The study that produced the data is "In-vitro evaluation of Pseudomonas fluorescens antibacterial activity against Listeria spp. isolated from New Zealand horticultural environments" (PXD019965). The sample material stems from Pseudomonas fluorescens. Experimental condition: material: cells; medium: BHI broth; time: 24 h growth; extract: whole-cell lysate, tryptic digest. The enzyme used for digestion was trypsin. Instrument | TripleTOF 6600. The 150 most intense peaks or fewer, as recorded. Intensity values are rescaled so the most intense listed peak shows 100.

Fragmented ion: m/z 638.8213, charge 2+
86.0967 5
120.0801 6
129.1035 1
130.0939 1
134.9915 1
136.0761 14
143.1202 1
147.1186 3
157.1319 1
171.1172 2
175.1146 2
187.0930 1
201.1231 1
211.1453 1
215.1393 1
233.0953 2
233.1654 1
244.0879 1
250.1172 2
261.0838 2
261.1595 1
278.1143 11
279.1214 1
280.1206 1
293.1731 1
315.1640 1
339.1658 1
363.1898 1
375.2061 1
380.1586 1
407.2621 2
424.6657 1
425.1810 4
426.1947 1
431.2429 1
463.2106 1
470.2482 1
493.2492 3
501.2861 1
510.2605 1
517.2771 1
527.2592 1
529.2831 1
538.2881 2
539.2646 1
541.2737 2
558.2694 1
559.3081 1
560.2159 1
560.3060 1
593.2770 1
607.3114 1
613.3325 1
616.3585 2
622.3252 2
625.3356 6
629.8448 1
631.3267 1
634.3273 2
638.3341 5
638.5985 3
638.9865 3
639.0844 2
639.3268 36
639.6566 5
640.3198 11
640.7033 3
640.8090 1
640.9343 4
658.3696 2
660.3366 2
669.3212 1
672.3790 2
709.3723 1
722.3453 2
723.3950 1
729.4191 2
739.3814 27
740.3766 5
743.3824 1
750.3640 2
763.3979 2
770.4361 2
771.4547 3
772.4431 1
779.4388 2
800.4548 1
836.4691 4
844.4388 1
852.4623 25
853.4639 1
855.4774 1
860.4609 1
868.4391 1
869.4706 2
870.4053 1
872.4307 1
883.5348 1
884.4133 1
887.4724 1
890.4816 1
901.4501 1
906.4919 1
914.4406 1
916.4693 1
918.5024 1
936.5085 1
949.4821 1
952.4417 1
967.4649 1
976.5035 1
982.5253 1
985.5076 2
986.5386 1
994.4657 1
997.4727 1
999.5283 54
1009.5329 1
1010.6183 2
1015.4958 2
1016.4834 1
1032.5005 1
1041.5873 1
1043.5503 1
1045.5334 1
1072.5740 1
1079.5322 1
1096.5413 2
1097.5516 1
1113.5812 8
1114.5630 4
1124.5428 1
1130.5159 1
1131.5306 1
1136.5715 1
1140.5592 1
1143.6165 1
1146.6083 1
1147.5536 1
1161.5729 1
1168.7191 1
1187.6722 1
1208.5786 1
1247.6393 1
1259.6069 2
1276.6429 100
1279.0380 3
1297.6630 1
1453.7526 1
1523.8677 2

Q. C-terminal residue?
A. Lysine (K).

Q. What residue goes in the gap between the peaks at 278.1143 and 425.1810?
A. gap=147.0667; residue=phenylalanine (F); residue mass=147.0684

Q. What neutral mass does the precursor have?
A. The expression (m/z − 1.00728) × 2 evaluates to 1275.628 Da.

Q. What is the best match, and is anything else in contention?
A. YNFLNSMFLK 0.99

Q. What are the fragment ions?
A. 407.2621 y3, 625.3356 y5, 739.3814 y6, 852.4623 y7, 999.5283 y8, 1113.5812 y9, 278.1143 b2, 425.1810 b3, 1130.5159 b9, 129.1035 y1-H2O, 722.3453 y6-NH3, 1096.5413 y9-NH3, 261.0838 b2-NH3, 250.1172 a2, 1276.6429 precursor, 233.1654 internal-FL-CO, 261.1595 internal-FL, 315.1640 internal-LNS, 86.0967 L/I immonium, 120.0801 F immonium, 136.0761 Y immonium, 853.4639 y7 M+1, 1097.5516 y9-NH3 M+1

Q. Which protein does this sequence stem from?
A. Glycosyltransferase 2-like domain-containing protein (PS683_05310, A0A5E6MZP0), residues 245 to 254 (not unique: other genes encoding it, 6).